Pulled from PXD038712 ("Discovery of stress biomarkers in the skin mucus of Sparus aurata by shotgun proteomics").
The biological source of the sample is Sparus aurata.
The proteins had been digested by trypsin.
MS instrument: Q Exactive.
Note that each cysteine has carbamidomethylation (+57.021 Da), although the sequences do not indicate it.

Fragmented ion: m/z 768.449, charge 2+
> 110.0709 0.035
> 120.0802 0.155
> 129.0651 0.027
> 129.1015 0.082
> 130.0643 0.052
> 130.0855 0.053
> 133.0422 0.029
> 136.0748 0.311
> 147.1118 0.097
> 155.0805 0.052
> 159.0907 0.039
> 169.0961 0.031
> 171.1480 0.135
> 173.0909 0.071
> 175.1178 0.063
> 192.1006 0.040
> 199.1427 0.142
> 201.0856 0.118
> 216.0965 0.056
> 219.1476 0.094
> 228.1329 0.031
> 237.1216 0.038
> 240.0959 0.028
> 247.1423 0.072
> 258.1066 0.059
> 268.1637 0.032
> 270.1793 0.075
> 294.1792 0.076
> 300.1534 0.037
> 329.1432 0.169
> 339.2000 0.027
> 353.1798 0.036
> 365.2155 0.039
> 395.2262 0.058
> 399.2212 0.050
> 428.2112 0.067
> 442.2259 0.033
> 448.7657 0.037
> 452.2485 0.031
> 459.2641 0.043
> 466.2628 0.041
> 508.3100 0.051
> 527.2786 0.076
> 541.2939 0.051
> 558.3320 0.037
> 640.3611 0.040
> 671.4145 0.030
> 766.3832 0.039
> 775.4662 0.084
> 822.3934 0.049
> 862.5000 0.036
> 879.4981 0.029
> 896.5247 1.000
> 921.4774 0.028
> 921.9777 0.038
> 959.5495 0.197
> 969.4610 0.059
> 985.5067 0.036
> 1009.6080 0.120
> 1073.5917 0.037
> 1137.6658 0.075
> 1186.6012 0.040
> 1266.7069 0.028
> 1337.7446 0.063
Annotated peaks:
y(1) +R: 175.1178
y(4) +QGV: 459.2641
y(5) +V: 558.3320
y(6) +L: 671.4145
y(8) +PQ: 896.5247
y(8) 2+: 448.7657
y(9) +I: 1009.6080
y(10) +Q: 1137.6658
y(11) +E: 1266.7069
y(12) +A: 1337.7446
b(2) +VV: 199.1427
b(3) +A: 270.1793
b(4) +E: 399.2212
b(5) +Q: 527.2786
b(6) +I: 640.3611
y(8)-NH3: 879.4981
a(2): 171.1480
int AE-CO: 173.0909
int AE: 201.0856
int VQ: 228.1329
int EQ-H2O: 240.0959
int EQ: 258.1066
int VAE: 300.1534
int AEQ: 329.1432
int QIP: 339.2000
int VAEQ: 428.2112
int AEQI: 442.2259
Best candidate: VVAEQIPQLVQGVR - 99%
Modifications: none
Formula: C68H118N20O20
Explained intensity: 54%
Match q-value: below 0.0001
Species: Sparus aurata
Precursor neutral mass: 1534.883 Da
Order not shown by the fragments: P7-Q8, Q11-V13